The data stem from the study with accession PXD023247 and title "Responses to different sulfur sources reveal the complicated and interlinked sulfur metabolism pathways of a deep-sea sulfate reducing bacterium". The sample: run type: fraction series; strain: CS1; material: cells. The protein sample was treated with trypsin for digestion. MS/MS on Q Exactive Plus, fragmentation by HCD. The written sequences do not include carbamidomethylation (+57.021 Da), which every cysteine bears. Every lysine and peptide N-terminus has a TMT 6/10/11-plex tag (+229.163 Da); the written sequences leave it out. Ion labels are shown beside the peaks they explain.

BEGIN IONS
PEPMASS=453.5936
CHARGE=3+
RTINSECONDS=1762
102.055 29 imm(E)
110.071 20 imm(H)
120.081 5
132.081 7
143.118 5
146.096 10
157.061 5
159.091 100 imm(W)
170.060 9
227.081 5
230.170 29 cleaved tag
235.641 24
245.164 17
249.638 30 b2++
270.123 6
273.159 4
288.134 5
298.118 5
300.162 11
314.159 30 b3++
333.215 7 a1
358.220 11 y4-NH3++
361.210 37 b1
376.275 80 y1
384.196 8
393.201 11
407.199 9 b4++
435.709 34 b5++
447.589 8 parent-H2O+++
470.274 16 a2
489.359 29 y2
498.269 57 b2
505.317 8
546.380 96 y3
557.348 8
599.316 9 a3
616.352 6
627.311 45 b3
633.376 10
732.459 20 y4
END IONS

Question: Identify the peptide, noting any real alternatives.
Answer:
* MHEWGLK (confidence 99%)

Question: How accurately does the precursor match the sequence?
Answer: Calculation gives m/z 453.5934, hence an error of +0.5 ppm.

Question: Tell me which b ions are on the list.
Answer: b1, b2, b3, b4 and b5.

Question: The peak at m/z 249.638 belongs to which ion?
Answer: m/z 249.638 corresponds to b2++, i.e. the first 2 residues (MH), charge 2+.

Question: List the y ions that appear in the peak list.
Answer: y1, y2, y3 and y4.